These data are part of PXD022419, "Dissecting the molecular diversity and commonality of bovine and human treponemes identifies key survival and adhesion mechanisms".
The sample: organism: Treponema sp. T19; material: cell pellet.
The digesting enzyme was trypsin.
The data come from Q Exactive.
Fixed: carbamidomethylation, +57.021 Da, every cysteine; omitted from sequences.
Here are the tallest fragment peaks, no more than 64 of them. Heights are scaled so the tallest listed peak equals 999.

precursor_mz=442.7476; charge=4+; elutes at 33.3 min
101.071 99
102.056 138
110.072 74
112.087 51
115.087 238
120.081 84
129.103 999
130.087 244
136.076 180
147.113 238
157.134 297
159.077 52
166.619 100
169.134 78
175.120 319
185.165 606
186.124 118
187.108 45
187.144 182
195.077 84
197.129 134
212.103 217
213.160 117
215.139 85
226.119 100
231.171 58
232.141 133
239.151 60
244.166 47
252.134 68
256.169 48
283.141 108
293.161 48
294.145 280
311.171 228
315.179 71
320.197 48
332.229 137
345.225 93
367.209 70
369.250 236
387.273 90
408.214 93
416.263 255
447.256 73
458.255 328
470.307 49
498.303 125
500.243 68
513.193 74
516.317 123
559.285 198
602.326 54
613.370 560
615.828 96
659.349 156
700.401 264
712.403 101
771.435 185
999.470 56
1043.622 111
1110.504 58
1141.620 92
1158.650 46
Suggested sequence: IVPQGDDVRIEVDGKK - fairly high, 90%
Formula: C76H130N22O26
Theoretical neutral mass: 1766.9527 Da
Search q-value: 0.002
Order not shown by the fragments: I1-V2, P3-D6, V8-V12, G14-K15
Fragment assignments:
101.071 99 Q immonium
102.056 138 E immonium
110.072 74 none
112.087 51 R-NH3 immonium
115.087 238 none
120.081 84 none
129.103 999 y1-H2O
130.087 244 y1-NH3
136.076 180 none
147.113 238 y1
157.134 297 none
159.077 52 none
166.619 100 y3 2+
169.134 78 none
175.120 319 none
185.165 606 a2
186.124 118 none
187.108 45 none
187.144 182 none
195.077 84 none
197.129 134 none
212.103 217 none
213.160 117 b2
215.139 85 none
226.119 100 none
231.171 58 none
232.141 133 none
239.151 60 none
244.166 47 none
252.134 68 none
256.169 48 none
283.141 108 none
293.161 48 none
294.145 280 none
311.171 228 none
315.179 71 none
320.197 48 none
332.229 137 y3
345.225 93 none
367.209 70 none
369.250 236 none
387.273 90 none
408.214 93 none
416.263 255 none
447.256 73 y4
458.255 328 none
470.307 49 none
498.303 125 none
500.243 68 none
513.193 74 none
516.317 123 none
559.285 198 none
602.326 54 none
613.370 560 none
615.828 96 none
659.349 156 none
700.401 264 none
712.403 101 none
771.435 185 none
999.470 56 none
1043.622 111 y9
1110.504 58 none
1141.620 92 y10-NH3
1158.650 46 y10
Apparently also in the isolation window: LASPEVIR (2+), giving 175.120: y1 | 387.273: y3 | 516.317: y4 | 613.370: y5 | 700.401: y6 | 771.435: y7